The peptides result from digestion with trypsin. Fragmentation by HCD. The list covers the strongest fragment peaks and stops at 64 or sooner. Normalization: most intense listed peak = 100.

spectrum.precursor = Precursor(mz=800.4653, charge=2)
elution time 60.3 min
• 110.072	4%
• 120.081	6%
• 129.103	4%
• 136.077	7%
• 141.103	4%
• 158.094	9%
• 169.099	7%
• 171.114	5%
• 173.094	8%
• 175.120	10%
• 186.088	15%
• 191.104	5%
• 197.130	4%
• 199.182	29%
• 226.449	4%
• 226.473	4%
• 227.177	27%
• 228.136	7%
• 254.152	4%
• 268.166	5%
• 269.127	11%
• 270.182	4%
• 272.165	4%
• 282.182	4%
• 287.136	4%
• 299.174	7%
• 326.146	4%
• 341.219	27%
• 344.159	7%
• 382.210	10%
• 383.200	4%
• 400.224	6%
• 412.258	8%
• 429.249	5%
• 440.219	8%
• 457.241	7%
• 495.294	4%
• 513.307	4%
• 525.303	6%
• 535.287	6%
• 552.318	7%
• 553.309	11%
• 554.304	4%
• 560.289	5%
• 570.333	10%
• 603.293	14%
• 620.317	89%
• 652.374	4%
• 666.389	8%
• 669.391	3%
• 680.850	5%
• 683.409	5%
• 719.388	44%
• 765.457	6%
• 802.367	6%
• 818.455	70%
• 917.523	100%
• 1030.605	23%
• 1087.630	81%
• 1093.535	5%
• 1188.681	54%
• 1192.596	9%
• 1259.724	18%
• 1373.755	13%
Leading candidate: LLNATGIVVVPGSGFR
Confidence: 99%
Alternatives: none close
Modifications: none; Formula: C73H122N20O20; Error: +1.0 ppm; Explained intensity: 84%; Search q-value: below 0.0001; Measured neutral mass: 1598.916 Da; Order not fixed by the main ion series: P11-F15
Assignments: 917.523 y_9, 620.317 y_6, 1087.630 y_11, 818.455 y_8, 1188.681 y_12, 719.388 y_7, 199.182 a_2, 227.177 b_2, 341.219 b_3, 1030.605 y_10, 1259.724 y_13, 186.088 internal-NA, 603.293 y_6-NH3, 1373.755 y_14, 553.309 b_6-NH3, 269.127 internal-NAT-H2O, 175.120 y_1, 570.333 b_6, 158.094 y_1-NH3, 173.094 internal-AT, 666.389 b_7-NH3, 412.258 b_4, 344.159 internal-NATG, 299.174 internal-LNA, 228.136 internal-LN, 552.318 b_6-H2O, 400.224 internal-LNAT, 120.081 imm(F), 765.457 b_8-NH3, 171.114 internal-GI, 683.409 b_7, 287.136 internal-NAT, 270.182 internal-GIV, 254.152 internal-VPG, 197.130 internal-VP, 513.307 b_5, 495.294 b_5-H2O